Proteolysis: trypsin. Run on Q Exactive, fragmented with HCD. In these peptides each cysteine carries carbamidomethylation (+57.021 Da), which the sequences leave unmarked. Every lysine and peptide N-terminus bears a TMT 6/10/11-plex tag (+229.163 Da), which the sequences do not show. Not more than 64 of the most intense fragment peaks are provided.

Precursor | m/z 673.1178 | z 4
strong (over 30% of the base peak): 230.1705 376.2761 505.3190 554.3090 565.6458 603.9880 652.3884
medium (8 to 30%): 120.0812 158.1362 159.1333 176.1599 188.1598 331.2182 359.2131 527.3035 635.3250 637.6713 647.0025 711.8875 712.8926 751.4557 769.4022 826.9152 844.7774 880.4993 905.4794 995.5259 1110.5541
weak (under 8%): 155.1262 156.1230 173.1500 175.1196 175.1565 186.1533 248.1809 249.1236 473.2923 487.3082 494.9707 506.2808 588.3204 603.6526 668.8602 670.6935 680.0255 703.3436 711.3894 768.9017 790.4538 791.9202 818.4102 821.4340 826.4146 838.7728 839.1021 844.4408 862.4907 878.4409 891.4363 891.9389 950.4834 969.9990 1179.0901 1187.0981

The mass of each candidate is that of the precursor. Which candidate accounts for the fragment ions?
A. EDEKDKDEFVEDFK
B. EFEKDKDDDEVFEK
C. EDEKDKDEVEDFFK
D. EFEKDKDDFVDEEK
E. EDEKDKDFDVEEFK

B. Totals of matched b and y ions: 2 for A, 20 for B, 2 for C, 12 for D and 9 for E.

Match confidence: very high, 99%
Annotated peaks: 120.0812 is Imm-F; 230.1705 is whole tag; 331.2182 is a1; 359.2131 is b1; 376.2761 is y1; 473.2923 is internal KD; 487.3082 is y2-H2O; 505.3190 is y2; 506.2808 is b2; 527.3035 is b7³⁺; 554.3090 is b5²⁺; 565.6458 is b8³⁺; 588.3204 is internal DKD; 603.9880 is b9³⁺; 635.3250 is b3; 647.0025 is b10³⁺; 652.3884 is y3; 668.8602 is p-NH3⁴⁺; 680.0255 is b11³⁺; 703.3436 is internal DKDD; 751.4557 is y4; 790.4538 is b7²⁺; 791.9202 is y9²⁺; 862.4907 is y5-H2O; 880.4993 is y5; 905.4794 is b9²⁺; 969.9990 is b10²⁺; 995.5259 is y6; 1110.5541 is y7